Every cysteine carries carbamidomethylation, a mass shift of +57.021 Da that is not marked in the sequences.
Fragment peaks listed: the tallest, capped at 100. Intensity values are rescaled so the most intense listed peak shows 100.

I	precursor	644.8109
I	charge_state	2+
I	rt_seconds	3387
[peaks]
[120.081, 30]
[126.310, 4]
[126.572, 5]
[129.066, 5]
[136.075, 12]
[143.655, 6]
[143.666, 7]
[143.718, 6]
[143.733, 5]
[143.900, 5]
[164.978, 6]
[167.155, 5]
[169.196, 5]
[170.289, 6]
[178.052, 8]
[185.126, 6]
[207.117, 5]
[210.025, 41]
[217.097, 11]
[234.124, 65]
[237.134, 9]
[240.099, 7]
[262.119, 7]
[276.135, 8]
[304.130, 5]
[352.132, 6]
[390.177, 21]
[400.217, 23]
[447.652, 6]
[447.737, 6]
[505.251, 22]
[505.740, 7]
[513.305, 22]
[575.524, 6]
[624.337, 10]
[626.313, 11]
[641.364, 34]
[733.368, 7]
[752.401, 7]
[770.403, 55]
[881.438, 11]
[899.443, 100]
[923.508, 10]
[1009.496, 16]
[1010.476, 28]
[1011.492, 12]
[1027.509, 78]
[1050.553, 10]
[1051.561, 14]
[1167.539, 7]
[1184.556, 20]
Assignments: y1 +R[Label:13C(6)15N(4)] at 185.126, y3 +NT at 400.217, y4 +I at 513.305, y5 +Q at 641.364, y6 +E at 770.403, y7 +E at 899.443, y8 +Q at 1027.509, b2 +NF at 262.119, b3 +Q at 390.177, y5-NH3 at 624.337, y6-H2O at 752.401, y7-H2O at 881.438, y8-H2O at 1009.496, y8-NH3 at 1010.476, y8-H2O++ at 505.251, y8-NH3++ at 505.740, a2 at 234.124, internal FQ at 276.135, F immonium at 120.081
Match: NFQEEQINTR[Label:13C(6)15N(4)] [99%]
Mods: a heavy SILAC label on R10
Formula: C47[13C]6H83N13[15N]4O20
Precursor error: -0.8 ppm
Intensity explained: 67%
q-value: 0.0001
From protein: DnaJ homolog subfamily C member 10 (DNAJC10, Q8IXB1)
Residues: 757-766
Protein's organism: Homo sapiens

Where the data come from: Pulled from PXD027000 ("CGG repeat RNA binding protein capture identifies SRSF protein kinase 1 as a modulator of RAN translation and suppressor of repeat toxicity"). The sample under study is from Homo sapiens. Proteins were proteolysed with trypsin. The mass spectrometer used was Orbitrap Fusion, with HCD as the fragmentation method.